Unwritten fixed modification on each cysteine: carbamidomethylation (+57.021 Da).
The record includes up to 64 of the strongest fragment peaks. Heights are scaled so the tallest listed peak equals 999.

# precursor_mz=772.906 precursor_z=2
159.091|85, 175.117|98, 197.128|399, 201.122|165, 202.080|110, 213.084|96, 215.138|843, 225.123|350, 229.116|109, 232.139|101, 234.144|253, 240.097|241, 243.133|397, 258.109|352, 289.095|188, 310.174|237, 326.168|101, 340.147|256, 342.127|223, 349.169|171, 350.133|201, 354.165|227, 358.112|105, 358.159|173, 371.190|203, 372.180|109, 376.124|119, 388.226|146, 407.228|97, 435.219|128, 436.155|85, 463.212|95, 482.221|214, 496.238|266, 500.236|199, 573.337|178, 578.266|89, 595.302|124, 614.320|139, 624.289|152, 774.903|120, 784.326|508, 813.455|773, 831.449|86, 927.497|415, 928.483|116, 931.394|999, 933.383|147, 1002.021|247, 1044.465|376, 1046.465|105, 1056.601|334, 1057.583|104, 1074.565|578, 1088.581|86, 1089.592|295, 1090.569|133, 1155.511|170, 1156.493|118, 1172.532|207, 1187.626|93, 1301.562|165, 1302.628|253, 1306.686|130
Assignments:
y1 175.117
a2 215.138
b2-H2O 225.123
y2 232.139
b2 243.133
b3-H2O 340.147
b3 358.159
y4 388.226
y8++ 407.228
y8 813.455
y9 927.497
y10 1074.565
Best hit: EIDIFNPQTVGVGR
Match probability: 0.99
Lower-ranked matches: none found
Chemical formula: C68H109N19O22
Intensity explained: 29%
Cleavages seen: 8 of 13
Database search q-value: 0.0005
Neutral mass: 1543.797 Da

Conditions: Species sampled: Cricetulus griseus. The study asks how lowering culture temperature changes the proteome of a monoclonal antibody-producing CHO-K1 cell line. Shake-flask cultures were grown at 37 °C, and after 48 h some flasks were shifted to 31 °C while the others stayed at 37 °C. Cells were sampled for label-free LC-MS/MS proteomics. Sample details: strain: CHO-K1 (monoclonal antibody producing); material: cells; medium: SFM-II; treatment: temperature shift to 31 °C. The protease used was trypsin. Instrument: Orbitrap Eclipse; fragmentation: HCD.